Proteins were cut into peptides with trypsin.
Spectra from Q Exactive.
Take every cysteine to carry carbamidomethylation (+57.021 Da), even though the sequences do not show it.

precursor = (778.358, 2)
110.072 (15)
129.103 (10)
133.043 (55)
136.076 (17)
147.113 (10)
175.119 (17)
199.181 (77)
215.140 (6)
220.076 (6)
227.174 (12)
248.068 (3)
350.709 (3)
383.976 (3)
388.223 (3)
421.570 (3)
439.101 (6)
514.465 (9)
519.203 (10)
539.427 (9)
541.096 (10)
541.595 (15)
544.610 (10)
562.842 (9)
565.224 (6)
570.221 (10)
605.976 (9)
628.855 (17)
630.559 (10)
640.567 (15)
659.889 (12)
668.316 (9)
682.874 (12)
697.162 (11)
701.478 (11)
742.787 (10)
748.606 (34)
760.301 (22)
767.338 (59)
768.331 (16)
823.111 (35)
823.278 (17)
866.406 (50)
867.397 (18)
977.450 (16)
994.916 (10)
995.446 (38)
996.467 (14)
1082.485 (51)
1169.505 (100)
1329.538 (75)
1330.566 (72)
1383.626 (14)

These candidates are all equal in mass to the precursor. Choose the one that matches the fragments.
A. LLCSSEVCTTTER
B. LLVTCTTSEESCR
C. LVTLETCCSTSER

Candidate A. Matched fragment ions of the b and y series: 8 for A, 4 for B and 3 for C.

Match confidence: 0.99
Identified fragments: imm(C(cam)) = 133.043, y(1)+ = 175.119, a(2)+ = 199.181, int. CS-CO = 220.076, b(2)+ = 227.174, int. CS = 248.068, y(6)+ = 767.338, y(7)+ = 866.406, y(8)-H2O+ = 977.450, y(8)+ = 995.446, y(9)+ = 1082.485, y(10)+ = 1169.505, y(11)+ = 1329.538